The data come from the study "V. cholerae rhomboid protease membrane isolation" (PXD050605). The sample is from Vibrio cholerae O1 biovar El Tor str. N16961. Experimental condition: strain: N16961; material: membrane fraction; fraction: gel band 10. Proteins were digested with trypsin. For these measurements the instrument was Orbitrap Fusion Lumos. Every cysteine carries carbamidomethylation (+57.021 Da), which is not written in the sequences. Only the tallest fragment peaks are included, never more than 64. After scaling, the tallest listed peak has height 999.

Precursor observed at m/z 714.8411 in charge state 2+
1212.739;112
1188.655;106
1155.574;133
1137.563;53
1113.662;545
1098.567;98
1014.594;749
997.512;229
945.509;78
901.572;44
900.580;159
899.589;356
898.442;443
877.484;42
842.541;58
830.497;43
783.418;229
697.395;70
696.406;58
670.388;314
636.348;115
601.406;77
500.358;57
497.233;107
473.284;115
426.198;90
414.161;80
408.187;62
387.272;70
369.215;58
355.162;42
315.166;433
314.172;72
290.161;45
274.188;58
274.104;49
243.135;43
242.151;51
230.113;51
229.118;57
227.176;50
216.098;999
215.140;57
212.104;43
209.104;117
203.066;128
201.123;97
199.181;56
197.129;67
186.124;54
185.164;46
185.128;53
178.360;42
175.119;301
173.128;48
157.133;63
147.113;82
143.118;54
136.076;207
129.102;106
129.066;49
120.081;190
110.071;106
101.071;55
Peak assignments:
* 175.119 = y1
* 473.284 = y4
* 636.348 = y5
* 783.418 = y6
* 898.442 = y7
* 997.512 = y8
* 1098.567 = y9
* 1155.574 = y10
* 203.066 = b2
* 274.104 = b3
* 1137.563 = y10-H2O
* 414.161 = b5-H2O
* 212.104 = int. AGT-H2O
* 230.113 = int. AGT
* 101.071 = imm. Q
* 120.081 = imm. F
* 136.076 = imm. Y
Possible identities:
1) SDAGTVDFYGQLR [very high]
Formula: C62H93N17O22
Monoisotopic mass: 1427.6681 Da
Error: -0.3 ppm
Matched intensity: 29%
Backbone bonds with an ion: 9 of 12
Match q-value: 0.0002
Probably co-isolated: TNVVDGQLTIIVR, charge 2, m/z 714.42; its peaks: b2 216.098, y2 274.188, b3 315.166, y3 387.272, y4 500.358, y5 601.406, y7 842.541, y9 1014.594, y10 1113.662, y11 1212.739